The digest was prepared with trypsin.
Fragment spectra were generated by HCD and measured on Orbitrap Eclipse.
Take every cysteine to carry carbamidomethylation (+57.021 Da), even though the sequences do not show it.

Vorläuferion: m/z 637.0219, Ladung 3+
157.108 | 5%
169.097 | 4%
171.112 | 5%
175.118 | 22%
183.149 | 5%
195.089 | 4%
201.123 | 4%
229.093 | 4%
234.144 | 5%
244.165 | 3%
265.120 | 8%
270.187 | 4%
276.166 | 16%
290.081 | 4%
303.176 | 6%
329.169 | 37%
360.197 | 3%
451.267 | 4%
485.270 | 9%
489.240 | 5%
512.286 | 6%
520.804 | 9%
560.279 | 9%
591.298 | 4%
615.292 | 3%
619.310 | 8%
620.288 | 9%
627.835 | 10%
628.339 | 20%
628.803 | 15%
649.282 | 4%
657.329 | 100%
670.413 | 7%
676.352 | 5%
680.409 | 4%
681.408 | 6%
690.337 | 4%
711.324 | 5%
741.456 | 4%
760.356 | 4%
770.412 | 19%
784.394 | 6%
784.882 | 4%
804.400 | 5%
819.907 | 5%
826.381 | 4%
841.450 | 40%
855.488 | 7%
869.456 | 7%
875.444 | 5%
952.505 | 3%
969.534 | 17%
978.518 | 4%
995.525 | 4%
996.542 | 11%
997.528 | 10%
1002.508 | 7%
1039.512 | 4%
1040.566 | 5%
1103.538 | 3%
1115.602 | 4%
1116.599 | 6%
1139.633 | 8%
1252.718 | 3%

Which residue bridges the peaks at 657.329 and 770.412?
The step is 113.083; leucine or isoleucine (L/I) has residue mass 113.084 and matches it.

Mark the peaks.
- y1 +R, 175.118
- y2 +Q, 303.176
- y4 +GE, 489.240
- y5 +A, 560.279
- y6 +P, 657.329
- y6^2, 329.169
- y7 +L, 770.412
- y8 +A, 841.450
- b6, 670.413
- b7 +A, 741.456
- b8 +N, 855.488
- b9 +N, 969.534
- b9^2, 485.270
- b11 +VA, 1139.633
- b12 +L, 1252.718
- y1-H2O, 157.108
- b9-NH3, 952.505
- int PA, 169.097
- int VA, 171.112
- int NN, 229.093

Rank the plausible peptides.
LKSELVANNVALPAGEQR
How sure: very strong

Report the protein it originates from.
Lamina-associated polypeptide 2, isoforms beta/delta/epsilon/gamma (H671_1g3499, A0A061ILB0), residues 16 to 33 (not unique: other genes encoding it, 1).

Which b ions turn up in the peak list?
b6, b7, b8, b9, b11 and b12.